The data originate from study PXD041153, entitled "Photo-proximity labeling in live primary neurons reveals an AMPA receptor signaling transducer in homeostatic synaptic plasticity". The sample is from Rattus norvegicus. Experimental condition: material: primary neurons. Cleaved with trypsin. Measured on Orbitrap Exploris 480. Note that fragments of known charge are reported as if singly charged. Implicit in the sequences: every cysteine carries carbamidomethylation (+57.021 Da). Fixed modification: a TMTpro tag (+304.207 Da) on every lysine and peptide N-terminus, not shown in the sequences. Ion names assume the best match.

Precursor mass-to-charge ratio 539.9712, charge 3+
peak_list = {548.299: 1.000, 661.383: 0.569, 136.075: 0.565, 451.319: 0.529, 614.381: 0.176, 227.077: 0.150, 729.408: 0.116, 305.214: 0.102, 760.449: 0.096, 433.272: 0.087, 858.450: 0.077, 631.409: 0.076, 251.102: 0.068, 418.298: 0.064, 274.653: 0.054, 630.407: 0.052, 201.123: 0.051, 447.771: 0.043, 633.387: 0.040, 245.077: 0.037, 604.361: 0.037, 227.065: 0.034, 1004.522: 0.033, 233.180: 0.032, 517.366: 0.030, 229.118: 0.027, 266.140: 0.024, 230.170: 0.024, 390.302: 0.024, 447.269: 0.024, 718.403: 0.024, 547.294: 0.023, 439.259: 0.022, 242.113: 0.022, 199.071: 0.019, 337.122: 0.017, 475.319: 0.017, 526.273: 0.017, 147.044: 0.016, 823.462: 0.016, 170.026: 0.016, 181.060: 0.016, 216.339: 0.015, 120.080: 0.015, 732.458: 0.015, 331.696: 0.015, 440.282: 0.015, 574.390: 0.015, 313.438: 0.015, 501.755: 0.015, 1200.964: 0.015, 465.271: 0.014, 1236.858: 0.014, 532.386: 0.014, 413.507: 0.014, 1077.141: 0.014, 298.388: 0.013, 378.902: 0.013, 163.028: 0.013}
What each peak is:
451.32	y1
614.38	y2
729.41	y3
858.45	y4
433.27	b1
548.30	b2
661.38	b3
760.45	b4
1004.52	b6
633.39	a3
732.46	a4
201.12	int(DI-CO)
227.07	int(ED-H2O)
229.12	int(DI)
245.08	int(ED)
136.08	imm. Y
305.21	tag ion
Sequence: QDIVEDYK
Confidence: uncertain
Could also be: QDLVEDYK (uncertain)
The sequence fits with Ile and with Leu.